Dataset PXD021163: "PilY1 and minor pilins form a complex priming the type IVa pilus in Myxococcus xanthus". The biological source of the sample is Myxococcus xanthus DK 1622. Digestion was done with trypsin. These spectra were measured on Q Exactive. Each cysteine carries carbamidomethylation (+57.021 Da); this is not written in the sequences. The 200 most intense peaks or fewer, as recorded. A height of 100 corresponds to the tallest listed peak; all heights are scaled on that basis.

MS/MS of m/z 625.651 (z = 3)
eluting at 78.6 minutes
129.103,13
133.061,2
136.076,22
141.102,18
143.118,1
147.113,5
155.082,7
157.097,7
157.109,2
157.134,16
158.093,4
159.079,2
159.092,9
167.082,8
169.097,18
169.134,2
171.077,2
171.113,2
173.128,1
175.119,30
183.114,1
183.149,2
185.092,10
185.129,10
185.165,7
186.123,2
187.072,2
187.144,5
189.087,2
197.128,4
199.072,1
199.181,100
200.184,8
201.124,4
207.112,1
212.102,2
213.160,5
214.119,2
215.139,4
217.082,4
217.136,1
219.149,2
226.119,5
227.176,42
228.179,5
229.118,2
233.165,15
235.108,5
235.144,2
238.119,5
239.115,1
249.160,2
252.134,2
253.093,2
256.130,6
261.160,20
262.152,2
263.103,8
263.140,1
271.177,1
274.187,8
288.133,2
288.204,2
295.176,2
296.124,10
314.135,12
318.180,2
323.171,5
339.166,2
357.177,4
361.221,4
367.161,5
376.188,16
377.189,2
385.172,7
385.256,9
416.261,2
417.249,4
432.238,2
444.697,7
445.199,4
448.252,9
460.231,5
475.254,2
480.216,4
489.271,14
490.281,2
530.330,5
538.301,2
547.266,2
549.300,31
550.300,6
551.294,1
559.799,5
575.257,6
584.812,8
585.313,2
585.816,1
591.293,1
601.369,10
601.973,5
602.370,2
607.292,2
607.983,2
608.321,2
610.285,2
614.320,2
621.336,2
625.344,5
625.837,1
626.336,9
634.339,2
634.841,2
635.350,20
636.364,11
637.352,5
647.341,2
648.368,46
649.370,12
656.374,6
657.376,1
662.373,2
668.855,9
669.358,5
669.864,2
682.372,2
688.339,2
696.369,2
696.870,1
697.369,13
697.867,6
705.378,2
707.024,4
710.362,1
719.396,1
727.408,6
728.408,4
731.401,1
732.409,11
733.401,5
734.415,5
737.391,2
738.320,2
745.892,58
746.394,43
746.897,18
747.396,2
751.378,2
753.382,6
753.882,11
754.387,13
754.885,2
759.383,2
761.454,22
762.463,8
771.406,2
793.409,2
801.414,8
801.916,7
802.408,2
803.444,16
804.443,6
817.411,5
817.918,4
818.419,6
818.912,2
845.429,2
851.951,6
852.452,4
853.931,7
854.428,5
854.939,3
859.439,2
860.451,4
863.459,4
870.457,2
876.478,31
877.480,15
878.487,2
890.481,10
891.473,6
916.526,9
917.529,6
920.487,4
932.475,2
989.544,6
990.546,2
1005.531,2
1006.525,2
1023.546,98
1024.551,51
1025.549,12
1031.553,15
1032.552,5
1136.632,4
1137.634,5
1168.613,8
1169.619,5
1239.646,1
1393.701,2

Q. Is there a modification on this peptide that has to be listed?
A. None.

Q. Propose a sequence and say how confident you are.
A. APSEPGPAHDLAMALLER
Estimated confidence: 99%
Other candidates: -

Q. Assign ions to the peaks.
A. a2 (141.102) | y1-H2O (157.109) | y1-NH3 (158.093) | b2 (169.097) | y1 (175.119) | GPA internal (226.119) | b3-H2O (238.119) | PGP internal (252.134) | b3 (256.130) | PSE-H2O internal (296.124) | PSE internal (314.135) | PGPA internal (323.171) | a4 (357.177) | b4-H2O (367.161) | b4 (385.172) | y3 (417.249) | PGPAH internal (460.231) | b10++ (480.216) | y4 (530.330) | PGPAHD internal (575.257) | y10++ (584.812) | y10++ iso1 (585.313) | y10++ iso2 (585.816) | y5 (601.369) | y17+++ (601.973) | y5 iso1 (602.370) | y12++ (668.855) | y12++ iso1 (669.358) | y12++ iso2 (669.864) | y13++ (697.369) | y13++ iso1 (697.867) | y6 (732.409) | y14-NH3++ (737.391) | y14++ (745.892) | y14++ iso1 (746.394) | y14++ iso2 (746.897) | y14++ iso3 (747.396) | y15-H2O++ (801.414) | y15-H2O++ iso1 (801.916) | y7 (803.444) | y7 iso1 (804.443) | y16-NH3++ (845.429) | y16++ (853.931) | y16++ iso1 (854.428) | y8 (916.526) | y8 iso1 (917.529) | y9 (1031.553) | y9 iso1 (1032.552) | y10 (1168.613) | y10 iso1 (1169.619) | y11 (1239.646)
Probable co-eluting peptide: IIFDIVTSSVR/2 at m/z 625.36, with b2 (227.176) | y2 (274.187) | y3 (361.221) | y4 (448.252) | b4 (489.271) | y5 (549.300) | y6 (648.368) | y7 (761.454) | y8 (876.478) | y9 (1023.546) | y10 (1136.632)